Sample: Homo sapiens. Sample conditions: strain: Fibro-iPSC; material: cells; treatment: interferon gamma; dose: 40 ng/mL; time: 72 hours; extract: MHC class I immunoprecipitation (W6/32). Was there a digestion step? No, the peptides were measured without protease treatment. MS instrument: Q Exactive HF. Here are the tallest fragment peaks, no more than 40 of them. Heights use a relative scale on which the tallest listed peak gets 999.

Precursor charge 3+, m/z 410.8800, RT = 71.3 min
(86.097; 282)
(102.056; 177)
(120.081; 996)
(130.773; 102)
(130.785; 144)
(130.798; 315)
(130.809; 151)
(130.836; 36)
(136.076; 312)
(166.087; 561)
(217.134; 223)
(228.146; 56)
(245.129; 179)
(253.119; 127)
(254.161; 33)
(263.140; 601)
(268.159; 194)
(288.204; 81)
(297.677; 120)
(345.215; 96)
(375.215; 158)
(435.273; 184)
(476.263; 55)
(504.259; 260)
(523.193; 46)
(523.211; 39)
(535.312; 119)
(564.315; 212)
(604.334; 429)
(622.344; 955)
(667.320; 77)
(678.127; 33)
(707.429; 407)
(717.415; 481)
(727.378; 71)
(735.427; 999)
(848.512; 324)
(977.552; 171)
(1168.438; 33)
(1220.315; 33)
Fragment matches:
120.081  imm(F)
166.087  y1
136.076  imm(Y)
86.097  imm(L/I)
504.259  b4
564.315  y4
435.273  y3
102.056  imm(E)
375.215  b3
667.320  b5
727.378  y5
228.146  b2
476.263  a4
Likeliest peptide: RAFEYEIRF
Posterior probability: 99%
Modifications: none
Matched intensity: 34%
Bond coverage: 6 of 8
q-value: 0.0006